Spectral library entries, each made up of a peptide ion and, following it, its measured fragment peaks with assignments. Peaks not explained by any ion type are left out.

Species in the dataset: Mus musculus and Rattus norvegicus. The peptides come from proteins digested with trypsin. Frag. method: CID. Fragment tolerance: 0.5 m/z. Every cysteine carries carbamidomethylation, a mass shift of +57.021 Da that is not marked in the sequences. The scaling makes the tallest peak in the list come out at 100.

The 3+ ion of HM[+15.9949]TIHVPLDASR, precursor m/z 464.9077
1. 658.43, 100 <y6>
2. 318.71, 84 <b5++>
3. 329.76, 70 <y6++>
4. 368.26, 33 <b6++ or b3-H2O>
5. 636.34, 31 <b5>
6. 735.44, 23 <b6>
7. 659.51, 23 <y6 isotope>
8. 333.17, 10 <y3>
9. 561.36, 10 <y5>
10. 628.44, 7 <y11++>
11. 531.00, 7 <b9++>
12. 637.32, 6 <b5 isotope>
Conf.: very strong

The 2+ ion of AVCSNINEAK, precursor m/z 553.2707
1. 468.20, 100 <y8++>
2. 935.45, 35 <y8>
3. 775.41, 28 <y7>
4. 459.35, 21 <y8-H2O++>
5. 461.10, 21 <y4>
6. 688.46, 12 <y6>
7. 574.37, 11 <y5>
8. 517.95, 10 <y9++>
9. 331.13, 7 <b3>
10. 670.49, 7 <y6-H2O>
Conf.: very strong

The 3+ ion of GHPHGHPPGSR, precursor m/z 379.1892
1. 471.30, 100 <y9++>
2. 462.33, 34 <y9-H2O++>
3. 194.99, 27 <b2>
4. 257.12, 20 <y5++>
5. 321.04, 11 <b10+++>
6. 513.21, 10 <y5>
7. 429.16, 7 <b4>
8. 416.20, 6 <y4>
9. 422.78, 6 <y8++>
10. 623.21, 5 <b6>
11. 167.07, 5 <a2>
12. 707.38, 4 <y7>
13. 312.15, 4 <b6++>
14. 514.19, 2 <y5 isotope>
15. 354.18, 2 <y7++>
Conf.: very strong

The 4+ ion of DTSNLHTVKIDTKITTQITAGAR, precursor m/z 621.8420
1. 757.00, 100 <y21+++>
2. 475.24, 55 <y5>
3. 588.46, 43 <y6>
4. 689.90, 27 <y19+++>
5. 688.49, 19 <y13++>
6. 374.15, 19 <y4>
7. 589.49, 17 <y6 isotope>
8. 631.05, 17 <y12++>
9. 727.49, 17 <b13++>
10. 716.35, 16 <y7>
11. 476.23, 14 <y5 isotope>
12. 868.49, 11 <b8>
13. 948.83, 11 <b17++>
14. 918.43, 10 <y9>
Conf.: very strong